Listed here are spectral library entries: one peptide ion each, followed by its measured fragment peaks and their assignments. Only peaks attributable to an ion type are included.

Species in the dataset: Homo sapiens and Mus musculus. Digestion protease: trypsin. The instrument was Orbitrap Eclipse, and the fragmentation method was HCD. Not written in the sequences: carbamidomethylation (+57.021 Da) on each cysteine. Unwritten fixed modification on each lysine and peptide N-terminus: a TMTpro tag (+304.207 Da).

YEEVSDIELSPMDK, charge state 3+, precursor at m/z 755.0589
136.075=6.28 = Imm-Y
201.105=8.24 = internal PM-CO
201.123=12.67 = internal LS
215.139=4.83 = internal IE-CO
229.100=4.25 = internal PM
229.118=4.69 = internal EV
243.134=6.62 = internal IE
305.214=17.63 = intact tag
397.724=13.48 = y_4²⁺
440.283=4.08 = a_1
451.320=37.82 = y_1
468.278=17.29 = b_1
566.347=36.35 = y_2
597.321=22.09 = b_2
697.387=23.60 = y_3
698.367=4.39 = a_3
726.363=82.37 = b_3
794.440=43.73 = y_4
797.436=5.60 = a_4
825.431=24.62 = b_4
881.471=14.47 = y_5
894.452=3.66 = b_5-H2O
912.462=11.24 = b_5
1009.480=7.10 = b_6-H2O
1027.490=100.00 = b_6
1140.575=9.13 = b_7
1269.617=14.65 = b_8
Probability: 0.99